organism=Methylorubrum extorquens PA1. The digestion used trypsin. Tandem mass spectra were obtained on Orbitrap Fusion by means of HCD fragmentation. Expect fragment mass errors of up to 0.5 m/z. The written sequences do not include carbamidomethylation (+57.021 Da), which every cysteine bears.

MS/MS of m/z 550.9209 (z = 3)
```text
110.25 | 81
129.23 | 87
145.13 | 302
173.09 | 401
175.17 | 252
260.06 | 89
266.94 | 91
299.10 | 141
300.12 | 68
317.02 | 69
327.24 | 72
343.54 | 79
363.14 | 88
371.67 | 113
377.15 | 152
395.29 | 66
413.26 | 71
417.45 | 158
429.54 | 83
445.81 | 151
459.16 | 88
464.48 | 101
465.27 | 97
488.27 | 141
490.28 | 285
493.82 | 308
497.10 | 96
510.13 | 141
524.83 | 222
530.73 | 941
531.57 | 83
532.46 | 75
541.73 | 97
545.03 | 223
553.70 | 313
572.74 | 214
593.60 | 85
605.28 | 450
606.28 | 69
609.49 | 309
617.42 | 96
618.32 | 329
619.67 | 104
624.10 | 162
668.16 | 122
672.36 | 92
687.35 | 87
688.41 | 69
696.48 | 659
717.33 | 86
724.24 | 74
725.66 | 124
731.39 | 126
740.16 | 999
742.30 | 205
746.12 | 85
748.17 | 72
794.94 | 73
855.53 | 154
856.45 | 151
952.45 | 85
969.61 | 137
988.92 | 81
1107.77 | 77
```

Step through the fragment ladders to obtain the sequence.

The precursor has m/z 550.9209 and charge 3+, which gives a neutral mass of 1649.741 Da.

y series read C-terminus first; origin at water plus a proton (19.018):
y1 175.17: +156.15 = R
y3 377.15: +201.98 = possibly A + M, or D + S, or T + T (order not shown)
y4 490.28: +113.13 = L/I
y5 605.28: +115.00 = D
y6 742.30: +137.02 = H
y7 855.53: +113.23 = L/I
y8 969.61: +114.08 = N
MH+ exceeds the last y ion by 681.14, corresponding to residues left unassigned

b series from the N-terminal end, starting value H+ (1.007):
b(n) 173.09: +172.08 = possibly A + T, or D + G (order not shown)
b(n) 260.06: +86.97 = S
b(n) 317.02: +56.96 = G

Across the two ladders, b 317.02 to the complement of y 969.61: 365.13 = residues left unassigned

These steps get as far as {172.08}SG{365.13}NLHDL{201.98}R, leaving the gaps open. L stands for leucine or isoleucine, which have the same mass.

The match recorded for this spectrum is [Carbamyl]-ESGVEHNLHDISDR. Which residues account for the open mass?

172.08 = [Carbamyl]-E (calculated 172.048)
365.13 = VEH (calculated 365.170)
201.98 = SD (calculated 202.059)
Peptide mass: 1649.739 Da (calculated).

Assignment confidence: 90%
Peaks accounted for: 145.13 [a1] | 173.09 [b1] | 175.17 [y1] | 260.06 [b2] | 299.10 [b3-H2O] | 317.02 [b3] | 371.67 [y6^2+] | 377.15 [y3] | 445.81 [y11^3+] | 490.28 [y4] | 493.82 [y13^3+] | 553.70 [y9^2+] | 572.74 [b10-NH3^2+ or b10-H2O^2+] | 605.28 [y5] | 606.28 [y5 13C] | 609.49 [y10-H2O^2+] | 618.32 [y10^2+] | 668.16 [y11^2+] | 672.36 [b12-H2O^2+] | 687.35 [y12-H2O^2+] | 696.48 [y12^2+] | 724.24 [y6-H2O] | 740.16 [y13^2+] | 742.30 [y6] | 855.53 [y7] | 952.45 [y8-NH3] | 969.61 [y8]